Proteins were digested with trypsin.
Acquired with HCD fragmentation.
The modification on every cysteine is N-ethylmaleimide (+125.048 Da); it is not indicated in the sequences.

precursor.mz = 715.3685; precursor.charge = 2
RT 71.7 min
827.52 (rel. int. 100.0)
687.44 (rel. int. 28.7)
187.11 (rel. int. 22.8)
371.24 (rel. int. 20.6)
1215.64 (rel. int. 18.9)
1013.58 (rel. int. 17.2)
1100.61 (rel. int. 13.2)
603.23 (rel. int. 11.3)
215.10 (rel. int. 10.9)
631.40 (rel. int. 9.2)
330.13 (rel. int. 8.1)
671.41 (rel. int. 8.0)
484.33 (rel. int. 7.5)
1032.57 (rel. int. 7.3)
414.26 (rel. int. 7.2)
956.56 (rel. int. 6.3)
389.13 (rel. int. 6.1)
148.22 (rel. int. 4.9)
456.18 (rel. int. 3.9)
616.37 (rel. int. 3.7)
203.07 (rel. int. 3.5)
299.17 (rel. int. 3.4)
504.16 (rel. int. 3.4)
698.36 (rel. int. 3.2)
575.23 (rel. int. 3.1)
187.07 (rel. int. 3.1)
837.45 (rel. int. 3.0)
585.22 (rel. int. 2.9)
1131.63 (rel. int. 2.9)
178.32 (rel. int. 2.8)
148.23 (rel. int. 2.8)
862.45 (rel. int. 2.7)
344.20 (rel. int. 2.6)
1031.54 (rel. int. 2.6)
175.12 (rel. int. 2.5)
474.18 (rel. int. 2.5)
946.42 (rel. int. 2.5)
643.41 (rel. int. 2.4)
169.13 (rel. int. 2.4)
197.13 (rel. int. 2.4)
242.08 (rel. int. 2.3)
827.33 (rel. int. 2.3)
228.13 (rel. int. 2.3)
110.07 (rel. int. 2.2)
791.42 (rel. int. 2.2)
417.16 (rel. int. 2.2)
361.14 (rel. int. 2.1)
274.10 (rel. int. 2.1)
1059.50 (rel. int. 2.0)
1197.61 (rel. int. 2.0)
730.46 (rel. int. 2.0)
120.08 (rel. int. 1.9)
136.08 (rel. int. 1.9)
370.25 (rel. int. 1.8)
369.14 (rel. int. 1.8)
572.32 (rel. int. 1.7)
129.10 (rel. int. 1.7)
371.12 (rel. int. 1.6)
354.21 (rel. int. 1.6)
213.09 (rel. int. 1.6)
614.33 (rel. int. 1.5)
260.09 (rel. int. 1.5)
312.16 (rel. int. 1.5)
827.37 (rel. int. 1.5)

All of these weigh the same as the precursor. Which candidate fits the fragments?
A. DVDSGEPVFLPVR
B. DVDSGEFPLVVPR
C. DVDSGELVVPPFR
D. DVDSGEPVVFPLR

A
Matching b and y ions: 18 for A, 14 for B, 12 for C and 14 for D.

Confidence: 99%
Fragment ions: imm F = 120.08; int(PV-CO) = 169.13; y1 = 175.12; int(GE) = 187.07; a2 = 187.11; int(PV) = 197.13; int(DS) = 203.07; b2 = 215.10; int(DSG-H2O) = 242.08; int(DSG) = 260.09; int(SGE) = 274.10; b3 = 330.13; int(PVF) = 344.20; y3-NH3 = 354.21; y3 = 371.24; int(DSGE) = 389.13; y7++ = 414.26; b4 = 417.16; b5-H2O = 456.18; b5 = 474.18; y4 = 484.33; a6 = 575.23; b6-H2O = 585.22; b6 = 603.23; y5 = 631.40; y6 = 730.46; y7 = 827.52; b9 = 946.42; y8 = 956.56; y9 = 1013.58; b10 = 1059.50; y10 = 1100.61; y11 = 1215.64